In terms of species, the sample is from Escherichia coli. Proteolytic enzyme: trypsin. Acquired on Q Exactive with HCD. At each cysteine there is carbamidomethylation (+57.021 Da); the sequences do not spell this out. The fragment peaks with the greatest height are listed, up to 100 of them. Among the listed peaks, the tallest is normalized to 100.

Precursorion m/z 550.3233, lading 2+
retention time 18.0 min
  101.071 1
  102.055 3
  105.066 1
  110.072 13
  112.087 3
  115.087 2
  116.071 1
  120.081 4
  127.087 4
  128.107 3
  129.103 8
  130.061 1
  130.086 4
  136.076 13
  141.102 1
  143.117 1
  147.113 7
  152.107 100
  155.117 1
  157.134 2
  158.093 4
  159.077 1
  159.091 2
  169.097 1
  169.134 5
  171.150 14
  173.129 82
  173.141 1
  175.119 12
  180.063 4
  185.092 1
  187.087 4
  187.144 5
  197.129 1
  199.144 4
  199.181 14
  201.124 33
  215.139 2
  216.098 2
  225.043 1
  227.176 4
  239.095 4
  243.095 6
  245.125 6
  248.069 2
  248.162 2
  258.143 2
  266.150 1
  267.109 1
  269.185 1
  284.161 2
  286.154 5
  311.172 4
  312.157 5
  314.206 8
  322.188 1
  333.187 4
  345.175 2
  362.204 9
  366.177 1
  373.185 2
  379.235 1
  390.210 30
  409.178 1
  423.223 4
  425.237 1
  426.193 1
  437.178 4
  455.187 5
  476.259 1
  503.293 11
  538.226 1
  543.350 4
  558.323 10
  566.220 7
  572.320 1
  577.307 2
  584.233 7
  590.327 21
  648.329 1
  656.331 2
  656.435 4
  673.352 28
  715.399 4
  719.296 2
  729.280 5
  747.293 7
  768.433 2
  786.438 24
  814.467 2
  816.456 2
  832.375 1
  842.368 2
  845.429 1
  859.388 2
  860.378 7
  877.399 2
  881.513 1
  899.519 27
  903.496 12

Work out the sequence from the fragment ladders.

A precursor at m/z 550.3233 with charge 2+ means a neutral mass of 1098.632 Da.

In the y series, reading runs from the C-terminus and begins at water plus a proton (19.018):
y1 147.113: +128.095 = K
y2 248.162: +101.049 = T
y3 362.204: +114.042 = N
y(n) 558.323: +196.119 = a mass that would fit P + V
y(n) 673.352: +115.029 = D
y(n) 786.438: +113.086 = L/I
y(n) 899.519: +113.081 = L/I
Gap between the last y ion and the whole peptide (MH+): 200.12 = a mass that would fit L/I + S, or T + V

b series | from N-terminus | start H+ (1.007):
b2 201.124: +200.117 = a mass that would fit L/I + S, or T + V
b3 314.206: +113.082 = L/I

Partial sequence: [gap 200.117]LLD[gap 196.119]NTK. Any L could be I.

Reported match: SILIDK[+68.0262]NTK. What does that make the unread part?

200.117 Da is SI, whose residues add up to 200.116.
196.119 Da is K[+68.0262], whose residues add up to 196.121.
Its calculated mass is 1098.628 Da, and the precursor gives 1098.632.

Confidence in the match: firm
Identified fragments: 173.129 a2, 201.124 b2, 673.352 y5, 899.519 y7, 786.438 y6, 558.323 y4, 362.204 y3, 129.103 y1-H2O, 314.206 b3, 147.113 y1, 130.086 y1-NH3, 248.162 y2, 345.175 y3-NH3, 656.331 y5-NH3, 881.513 y7-H2O, 425.237 int(IDK[+68.0262])